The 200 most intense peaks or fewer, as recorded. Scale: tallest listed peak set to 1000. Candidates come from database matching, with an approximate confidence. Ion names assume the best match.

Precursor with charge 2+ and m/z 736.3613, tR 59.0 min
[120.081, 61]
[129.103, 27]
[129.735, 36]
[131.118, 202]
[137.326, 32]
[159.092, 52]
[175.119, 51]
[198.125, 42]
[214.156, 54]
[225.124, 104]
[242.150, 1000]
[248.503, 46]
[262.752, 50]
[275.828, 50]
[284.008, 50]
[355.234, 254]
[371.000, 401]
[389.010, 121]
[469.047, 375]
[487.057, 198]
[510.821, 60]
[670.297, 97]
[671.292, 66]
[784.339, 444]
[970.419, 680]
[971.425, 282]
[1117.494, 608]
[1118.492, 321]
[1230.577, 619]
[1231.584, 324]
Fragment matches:
* 175.119 = y1
* 670.297 = y5
* 784.339 = y6
* 970.419 = y7
* 1117.494 = y8
* 1230.577 = y9
* 242.150 = b2
* 355.234 = b3
* 225.124 = b2-NH3
* 214.156 = a2
* 120.081 = F immonium
* 159.092 = W immonium
* 971.425 = y7+i
* 1118.492 = y8+i
* 1231.584 = y9+i
Sequences that fit:
- LQLFWNMYNSR - confident, 99%
Mods: none
Precursor mass error: +0.2 ppm
Explained intensity: 74%
Cleavages seen: 6 of 10
Species: Homo sapiens
Measured neutral mass: 1470.708 Da

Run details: Material from Homo sapiens was analysed. The data were collected using HCD fragmentation.